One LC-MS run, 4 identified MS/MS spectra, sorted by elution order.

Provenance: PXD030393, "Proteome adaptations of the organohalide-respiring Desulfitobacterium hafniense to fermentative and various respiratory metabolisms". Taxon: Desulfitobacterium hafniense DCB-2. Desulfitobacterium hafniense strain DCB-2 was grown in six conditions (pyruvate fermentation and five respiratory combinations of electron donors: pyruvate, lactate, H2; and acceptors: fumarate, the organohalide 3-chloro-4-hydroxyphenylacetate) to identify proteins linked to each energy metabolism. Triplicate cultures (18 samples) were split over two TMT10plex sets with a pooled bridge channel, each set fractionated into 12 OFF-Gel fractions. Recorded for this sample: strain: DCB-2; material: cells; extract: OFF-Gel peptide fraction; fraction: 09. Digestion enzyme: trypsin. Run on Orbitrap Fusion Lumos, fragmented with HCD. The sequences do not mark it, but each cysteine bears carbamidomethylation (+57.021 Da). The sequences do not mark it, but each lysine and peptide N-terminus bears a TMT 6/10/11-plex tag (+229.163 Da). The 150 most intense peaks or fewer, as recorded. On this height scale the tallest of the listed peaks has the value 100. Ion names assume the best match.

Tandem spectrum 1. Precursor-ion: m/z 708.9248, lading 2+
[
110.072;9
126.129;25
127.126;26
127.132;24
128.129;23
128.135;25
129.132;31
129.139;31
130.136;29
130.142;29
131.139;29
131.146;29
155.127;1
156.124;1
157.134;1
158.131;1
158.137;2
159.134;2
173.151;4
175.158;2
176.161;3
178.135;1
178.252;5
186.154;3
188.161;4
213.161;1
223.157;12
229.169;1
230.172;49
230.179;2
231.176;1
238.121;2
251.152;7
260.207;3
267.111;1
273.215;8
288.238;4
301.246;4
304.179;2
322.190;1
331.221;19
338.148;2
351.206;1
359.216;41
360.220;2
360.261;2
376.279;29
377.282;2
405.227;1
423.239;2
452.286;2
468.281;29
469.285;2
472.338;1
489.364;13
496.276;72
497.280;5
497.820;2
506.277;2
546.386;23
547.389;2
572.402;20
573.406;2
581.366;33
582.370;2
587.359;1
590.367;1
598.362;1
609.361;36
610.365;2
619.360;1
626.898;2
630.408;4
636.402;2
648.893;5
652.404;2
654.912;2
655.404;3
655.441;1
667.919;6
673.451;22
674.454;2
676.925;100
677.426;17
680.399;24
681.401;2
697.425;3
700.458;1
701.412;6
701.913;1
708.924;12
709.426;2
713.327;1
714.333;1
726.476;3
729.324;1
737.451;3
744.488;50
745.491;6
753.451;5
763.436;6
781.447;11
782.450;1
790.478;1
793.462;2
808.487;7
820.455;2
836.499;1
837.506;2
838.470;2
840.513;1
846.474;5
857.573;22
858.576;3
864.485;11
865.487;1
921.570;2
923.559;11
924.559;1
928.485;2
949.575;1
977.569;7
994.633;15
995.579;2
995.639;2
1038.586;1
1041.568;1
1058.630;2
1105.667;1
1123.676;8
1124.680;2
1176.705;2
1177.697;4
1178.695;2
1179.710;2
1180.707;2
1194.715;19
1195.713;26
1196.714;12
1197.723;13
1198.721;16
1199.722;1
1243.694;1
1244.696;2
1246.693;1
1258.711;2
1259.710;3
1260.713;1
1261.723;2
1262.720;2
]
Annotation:
m/z 376.279: y(1) +K
m/z 489.364: y(2) +I
m/z 636.402: y(3) +M[+15.9949]
m/z 737.451: y(4) +T
m/z 808.487: y(5) +A
m/z 921.570: y(6) +I
m/z 1058.630: y(7) +H
m/z 359.216: b(1) +E
m/z 496.276: b(2) +H
m/z 609.361: b(3) +I
m/z 680.399: b(4) +A
m/z 781.447: b(5) +T
m/z 928.485: b(6) +M[+15.9949]
m/z 1041.568: b(7) +I
m/z 472.338: y(2)-17
m/z 572.402: y(3)-64
m/z 673.451: y(4)-64
m/z 744.488: y(5)-64
m/z 790.478: y(5)-18
m/z 857.573: y(6)-64
m/z 452.286: y(6)-18^2+
m/z 994.633: y(7)-64
m/z 763.436: b(5)-18
m/z 864.485: b(6)-64
m/z 977.569: b(7)-64
m/z 331.221: a(1)
m/z 468.281: a(2)
m/z 581.366: a(3)
m/z 652.404: a(4)
m/z 753.451: a(5)
m/z 676.925: parent-64^2+
m/z 708.924: parent^2+
m/z 322.190: int HIA
m/z 423.239: int HIAT
m/z 110.072: H immonium
m/z 230.172: whole tag
m/z 126.129: reporter
m/z 127.126: reporter
m/z 127.132: reporter
m/z 128.129: reporter
m/z 128.135: reporter
m/z 129.132: reporter
m/z 129.139: reporter
m/z 130.136: reporter
m/z 130.142: reporter
m/z 131.139: reporter
m/z 131.146: reporter
m/z 231.176: whole tag isotope
m/z 360.220: b(1) isotope
m/z 377.282: y(1) isotope
m/z 469.285: a(2) isotope
m/z 497.280: b(2) isotope
m/z 573.406: y(3)-64 isotope
m/z 582.370: a(3) isotope
m/z 610.365: b(3) isotope
m/z 674.454: y(4)-64 isotope
m/z 677.426: parent-64^2+ isotope
m/z 681.401: b(4) isotope
m/z 709.426: parent^2+ isotope
m/z 745.491: y(5)-64 isotope
m/z 782.450: b(5) isotope
m/z 858.576: y(6)-64 isotope
m/z 865.487: b(6)-64 isotope
m/z 995.639: y(7)-64 isotope
Proposed peptide: EHIATM[+15.9949]IK (prob. 99%)
Precursor mass error: +9.8 ppm
From protein: GCN5-related N-acetyltransferase (Dhaf_2123, B8FS21)

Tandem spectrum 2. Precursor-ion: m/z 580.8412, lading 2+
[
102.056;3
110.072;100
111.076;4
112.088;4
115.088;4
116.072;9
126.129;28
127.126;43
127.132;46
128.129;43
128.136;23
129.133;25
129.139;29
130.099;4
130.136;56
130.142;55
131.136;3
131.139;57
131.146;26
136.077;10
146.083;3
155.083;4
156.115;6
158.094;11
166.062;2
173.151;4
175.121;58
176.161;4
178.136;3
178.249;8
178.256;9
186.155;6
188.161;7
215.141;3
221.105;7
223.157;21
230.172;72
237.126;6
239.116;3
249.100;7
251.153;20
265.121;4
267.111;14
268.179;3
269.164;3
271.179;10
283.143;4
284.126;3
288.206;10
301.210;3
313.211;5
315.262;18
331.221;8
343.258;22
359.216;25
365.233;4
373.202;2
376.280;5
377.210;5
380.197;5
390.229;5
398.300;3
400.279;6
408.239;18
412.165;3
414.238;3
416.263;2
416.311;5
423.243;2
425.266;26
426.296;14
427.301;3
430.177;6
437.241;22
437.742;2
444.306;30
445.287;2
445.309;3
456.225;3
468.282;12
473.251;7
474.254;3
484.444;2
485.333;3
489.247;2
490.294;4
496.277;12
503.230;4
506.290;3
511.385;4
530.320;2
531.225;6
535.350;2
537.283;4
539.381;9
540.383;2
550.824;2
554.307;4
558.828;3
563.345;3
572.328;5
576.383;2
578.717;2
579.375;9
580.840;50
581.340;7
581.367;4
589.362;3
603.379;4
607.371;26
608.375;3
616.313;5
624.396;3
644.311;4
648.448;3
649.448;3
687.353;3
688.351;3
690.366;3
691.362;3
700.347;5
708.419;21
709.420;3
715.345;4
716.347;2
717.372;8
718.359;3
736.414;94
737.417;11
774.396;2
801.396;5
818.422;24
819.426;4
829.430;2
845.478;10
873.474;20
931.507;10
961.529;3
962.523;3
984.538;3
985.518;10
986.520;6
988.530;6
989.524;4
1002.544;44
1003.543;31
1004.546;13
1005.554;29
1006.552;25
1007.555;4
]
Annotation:
m/z 175.121: y(1) +R
m/z 288.206: y(2) +L
m/z 425.266: y(3) +H
m/z 554.307: y(4) +E
m/z 717.372: y(5) +Y
m/z 818.422: y(6) +T
m/z 343.258: b(1) +L
m/z 444.306: b(2) +T
m/z 607.371: b(3) +Y
m/z 736.414: b(4) +E
m/z 873.474: b(5) +H
m/z 437.241: b(5)^2+
m/z 158.094: y(1)-17
m/z 271.179: y(2)-17
m/z 408.239: y(3)-17
m/z 537.283: y(4)-17
m/z 700.347: y(5)-17
m/z 801.396: y(6)-17
m/z 426.296: b(2)-18
m/z 589.362: b(3)-18
m/z 315.262: a(1)
m/z 416.311: a(2)
m/z 708.419: a(4)
m/z 845.478: a(5)
m/z 572.328: parent-17^2+
m/z 580.840: parent^2+
m/z 223.157: int HL-28
m/z 237.126: int TY-28
m/z 239.116: int EH-28
m/z 249.100: int EH-18
m/z 251.153: int HL
m/z 265.121: int TY
m/z 267.111: int EH
m/z 380.197: int EHL
m/z 412.165: int YEH-18
m/z 430.177: int YEH
m/z 531.225: int TYEH
m/z 102.056: E immonium
m/z 110.072: H immonium
m/z 112.088: R-17 immonium
m/z 136.077: Y immonium
m/z 230.172: whole tag
m/z 126.129: reporter
m/z 127.126: reporter
m/z 127.132: reporter
m/z 128.129: reporter
m/z 128.136: reporter
m/z 129.133: reporter
m/z 129.139: reporter
m/z 130.136: reporter
m/z 130.142: reporter
m/z 131.136: reporter
m/z 131.139: reporter
m/z 131.146: reporter
m/z 111.076: H immonium isotope
m/z 427.301: b(2)-18 isotope
m/z 437.742: b(5)^2+ isotope
m/z 445.309: b(2) isotope
m/z 581.340: parent^2+ isotope
m/z 608.375: b(3) isotope
m/z 709.420: a(4) isotope
m/z 737.417: b(4) isotope
m/z 819.426: y(6) isotope
Proposed peptide: LTYEHLR (prob. 99%)
Precursor mass error: +10.8 ppm
From protein: GntR domain protein (Dhaf_4519, B8FWM2)

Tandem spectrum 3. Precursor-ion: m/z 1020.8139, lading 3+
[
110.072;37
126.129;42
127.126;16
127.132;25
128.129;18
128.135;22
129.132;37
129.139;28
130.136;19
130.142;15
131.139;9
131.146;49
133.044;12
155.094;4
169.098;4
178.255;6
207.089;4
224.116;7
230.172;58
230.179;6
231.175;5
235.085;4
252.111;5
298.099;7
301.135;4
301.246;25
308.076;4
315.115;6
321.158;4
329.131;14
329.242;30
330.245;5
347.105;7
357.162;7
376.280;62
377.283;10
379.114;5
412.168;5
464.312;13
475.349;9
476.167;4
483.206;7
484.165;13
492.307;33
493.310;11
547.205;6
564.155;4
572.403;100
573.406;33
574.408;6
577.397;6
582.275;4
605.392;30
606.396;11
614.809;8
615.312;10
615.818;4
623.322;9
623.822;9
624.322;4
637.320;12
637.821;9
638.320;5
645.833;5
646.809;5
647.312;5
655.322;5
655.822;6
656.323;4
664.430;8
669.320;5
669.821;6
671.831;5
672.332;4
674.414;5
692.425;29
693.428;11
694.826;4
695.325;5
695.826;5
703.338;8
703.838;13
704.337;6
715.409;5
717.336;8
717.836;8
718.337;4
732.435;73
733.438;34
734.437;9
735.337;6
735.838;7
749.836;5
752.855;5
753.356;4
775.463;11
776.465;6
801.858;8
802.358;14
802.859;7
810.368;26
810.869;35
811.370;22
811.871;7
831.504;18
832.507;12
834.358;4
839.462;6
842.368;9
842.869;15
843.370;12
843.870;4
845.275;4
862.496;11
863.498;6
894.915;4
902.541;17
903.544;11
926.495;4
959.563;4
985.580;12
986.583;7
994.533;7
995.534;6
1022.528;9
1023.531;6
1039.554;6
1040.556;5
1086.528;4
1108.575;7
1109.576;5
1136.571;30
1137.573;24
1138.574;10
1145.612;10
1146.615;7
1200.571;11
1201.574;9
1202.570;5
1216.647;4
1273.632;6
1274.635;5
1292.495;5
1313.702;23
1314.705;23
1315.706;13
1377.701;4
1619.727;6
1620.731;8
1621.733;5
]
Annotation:
m/z 376.280: y(1) +K
m/z 475.349: y(2) +V
m/z 572.403: y(3) +P
m/z 732.435: y(4) +C
m/z 831.504: y(5) +V
m/z 902.541: y(6) +A
m/z 1377.701: y(10)
m/z 329.242: b(1) +V
m/z 492.307: b(2) +Y
m/z 605.392: b(3) +L
m/z 692.425: b(4) +S
m/z 839.462: b(5) +M[+15.9949]
m/z 926.495: b(6) +S
m/z 1086.528: b(7) +C
m/z 1200.571: b(8) +N
m/z 669.320: b(9)^2+ +H
m/z 842.368: b(12)^2+ +CAD
m/z 715.409: y(4)-17
m/z 985.580: y(7)-64
m/z 1145.612: y(8)-64
m/z 1216.647: y(9)-64
m/z 1313.702: y(10)-64
m/z 674.414: b(4)-18
m/z 775.463: b(5)-64
m/z 862.496: b(6)-64
m/z 1022.528: b(7)-64
m/z 1136.571: b(8)-64
m/z 1273.632: b(9)-64
m/z 1619.727: b(12)-64
m/z 301.246: a(1)
m/z 464.312: a(2)
m/z 577.397: a(3)
m/z 664.430: a(4)
m/z 169.098: int PA
m/z 224.116: int NH-28
m/z 252.111: int NH
m/z 298.099: int HC
m/z 308.076: int CM[+15.9949]
m/z 329.131: int PAC
m/z 347.105: int CAD
m/z 357.162: int VCP
m/z 379.114: int ACM[+15.9949]
m/z 476.167: int PACM[+15.9949]
m/z 484.165: int HCAD
m/z 547.205: int PACM[+15.9949]A
m/z 110.072: H immonium
m/z 133.044: C(cam) immonium
m/z 230.172: whole tag
m/z 126.129: reporter
m/z 127.126: reporter
m/z 127.132: reporter
m/z 128.129: reporter
m/z 128.135: reporter
m/z 129.132: reporter
m/z 129.139: reporter
m/z 130.136: reporter
m/z 130.142: reporter
m/z 131.139: reporter
m/z 131.146: reporter
m/z 231.175: whole tag isotope
m/z 330.245: b(1) isotope
m/z 377.283: y(1) isotope
m/z 493.310: b(2) isotope
m/z 573.406: y(3) isotope
m/z 574.408: y(3) 2nd isotope
m/z 606.396: b(3) isotope
m/z 669.821: b(9)^2+ isotope
m/z 693.428: b(4) isotope
m/z 733.438: y(4) isotope
m/z 734.437: y(4) 2nd isotope
m/z 776.465: b(5)-64 isotope
m/z 832.507: y(5) isotope
m/z 842.869: b(12)^2+ isotope
m/z 843.370: b(12)^2+ 2nd isotope
m/z 843.870: b(12)^2+ 3rd isotope
m/z 863.498: b(6)-64 isotope
m/z 903.544: y(6) isotope
m/z 986.583: y(7)-64 isotope
m/z 1023.531: b(7)-64 isotope
m/z 1137.573: b(8)-64 isotope
m/z 1138.574: b(8)-64 2nd isotope
m/z 1146.615: y(8)-64 isotope
m/z 1201.574: b(8) isotope
m/z 1202.570: b(8) 2nd isotope
m/z 1274.635: b(9)-64 isotope
m/z 1314.705: y(10)-64 isotope
m/z 1315.706: y(10)-64 2nd isotope
m/z 1620.731: b(12)-64 isotope
m/z 1621.733: b(12)-64 2nd isotope
Proposed peptide: VYLSM[+15.9949]SCNHCADPACM[+15.9949]AVCPVK (prob. 99%)
Precursor mass error: +10.7 ppm
From protein: 4Fe-4S ferredoxin iron-sulfur binding domain protein (Dhaf_3360, B8G2M8)

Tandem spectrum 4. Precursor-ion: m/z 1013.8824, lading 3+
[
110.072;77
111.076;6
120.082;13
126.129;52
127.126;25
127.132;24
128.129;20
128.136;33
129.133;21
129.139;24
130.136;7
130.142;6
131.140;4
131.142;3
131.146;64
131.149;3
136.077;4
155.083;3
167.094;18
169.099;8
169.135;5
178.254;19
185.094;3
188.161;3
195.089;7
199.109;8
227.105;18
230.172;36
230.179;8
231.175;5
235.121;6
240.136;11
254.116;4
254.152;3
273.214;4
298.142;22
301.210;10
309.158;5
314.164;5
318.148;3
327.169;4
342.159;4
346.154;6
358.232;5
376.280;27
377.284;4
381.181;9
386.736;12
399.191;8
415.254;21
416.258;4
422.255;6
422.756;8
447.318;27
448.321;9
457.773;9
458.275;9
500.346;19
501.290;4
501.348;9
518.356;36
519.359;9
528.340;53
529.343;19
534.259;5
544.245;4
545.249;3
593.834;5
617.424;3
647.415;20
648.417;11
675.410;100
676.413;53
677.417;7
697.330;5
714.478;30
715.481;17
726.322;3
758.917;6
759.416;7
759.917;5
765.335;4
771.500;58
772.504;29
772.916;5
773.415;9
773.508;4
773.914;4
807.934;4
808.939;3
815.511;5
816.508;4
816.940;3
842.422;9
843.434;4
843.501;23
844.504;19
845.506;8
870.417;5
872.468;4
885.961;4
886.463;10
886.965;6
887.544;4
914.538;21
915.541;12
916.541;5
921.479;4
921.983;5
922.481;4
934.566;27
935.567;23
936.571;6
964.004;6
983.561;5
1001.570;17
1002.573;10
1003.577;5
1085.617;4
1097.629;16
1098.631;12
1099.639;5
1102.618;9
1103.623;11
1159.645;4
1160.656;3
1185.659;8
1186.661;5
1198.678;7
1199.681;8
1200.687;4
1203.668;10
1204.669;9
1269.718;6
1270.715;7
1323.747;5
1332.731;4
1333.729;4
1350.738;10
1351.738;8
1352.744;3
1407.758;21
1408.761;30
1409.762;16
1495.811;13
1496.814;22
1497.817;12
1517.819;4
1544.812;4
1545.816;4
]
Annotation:
m/z 376.280: y(1) +K
m/z 447.318: y(2) +A
m/z 518.356: y(3) +A
m/z 617.424: y(4) +V
m/z 714.478: y(5) +P
m/z 771.500: y(6) +G
m/z 934.566: y(7) +Y
m/z 1097.629: y(8) +Y
m/z 1198.678: y(9) +T
m/z 1269.718: y(10) +A
m/z 1495.811: y(12) +PE
m/z 816.940: y(13)^2+ +H
m/z 301.210: b(1) +A
m/z 358.232: b(2) +G
m/z 415.254: b(3) +G
m/z 528.340: b(4) +L
m/z 675.410: b(5) +F
m/z 843.501: b(7) +PA
m/z 914.538: b(8) +A
m/z 1001.570: b(9) +S
m/z 1102.618: b(10) +T
m/z 1203.668: b(11) +T
m/z 1350.738: b(12) +F
m/z 1407.758: b(13) +G
m/z 1544.812: b(14) +H
m/z 772.916: b(14)^2+
m/z 885.961: b(16)^2+ +PE
m/z 921.479: b(17)^2+ +A
m/z 500.346: y(3)-18
m/z 807.934: y(13)-18^2+
m/z 983.561: b(9)-18
m/z 1185.659: b(11)-18
m/z 1332.731: b(12)-18
m/z 273.214: a(1)
m/z 647.415: a(5)
m/z 815.511: a(7)
m/z 155.083: int GP
m/z 167.094: int GH-28
m/z 169.099: int PA
m/z 195.089: int GH
m/z 199.109: int PE-28
m/z 227.105: int PE
m/z 235.121: int HP
m/z 240.136: int PAA
m/z 254.152: int GPV
m/z 298.142: int PEA
m/z 318.148: int YGP
m/z 327.169: int PAAS
m/z 342.159: int FGH
m/z 399.191: int PEAT
m/z 110.072: H immonium
m/z 120.082: F immonium
m/z 136.077: Y immonium
m/z 230.172: whole tag
m/z 126.129: reporter
m/z 127.126: reporter
m/z 127.132: reporter
m/z 128.129: reporter
m/z 128.136: reporter
m/z 129.133: reporter
m/z 129.139: reporter
m/z 130.136: reporter
m/z 130.142: reporter
m/z 131.140: reporter
m/z 131.142: reporter
m/z 131.146: reporter
m/z 131.149: reporter
m/z 111.076: H immonium isotope
m/z 231.175: whole tag isotope
m/z 377.284: y(1) isotope
m/z 416.258: b(3) isotope
m/z 448.321: y(2) isotope
m/z 501.348: y(3)-18 isotope
m/z 519.359: y(3) isotope
m/z 529.343: b(4) isotope
m/z 648.417: a(5) isotope
m/z 676.413: b(5) isotope
m/z 677.417: b(5) 2nd isotope
m/z 715.481: y(5) isotope
m/z 772.504: y(6) isotope
m/z 773.508: y(6) 2nd isotope
m/z 816.508: a(7) isotope
m/z 844.504: b(7) isotope
m/z 845.506: b(7) 2nd isotope
m/z 915.541: b(8) isotope
m/z 916.541: b(8) 2nd isotope
m/z 921.983: b(17)^2+ isotope
m/z 922.481: b(17)^2+ 2nd isotope
m/z 935.567: y(7) isotope
m/z 936.571: y(7) 2nd isotope
m/z 1002.573: b(9) isotope
m/z 1003.577: b(9) 2nd isotope
m/z 1098.631: y(8) isotope
m/z 1099.639: y(8) 2nd isotope
m/z 1103.623: b(10) isotope
m/z 1186.661: b(11)-18 isotope
m/z 1199.681: y(9) isotope
m/z 1200.687: y(9) 2nd isotope
m/z 1204.669: b(11) isotope
m/z 1270.715: y(10) isotope
m/z 1333.729: b(12)-18 isotope
m/z 1351.738: b(12) isotope
m/z 1352.744: b(12) 2nd isotope
m/z 1408.761: b(13) isotope
m/z 1409.762: b(13) 2nd isotope
m/z 1496.814: y(12) isotope
m/z 1497.817: y(12) 2nd isotope
m/z 1545.816: b(14) isotope
Proposed peptide: AGGLFPAASTTFGHPEATYYGPVAAK (prob. 99%)
Precursor mass error: +11.4 ppm
From protein: Formate dehydrogenase (Dhaf_1509, B8FP36)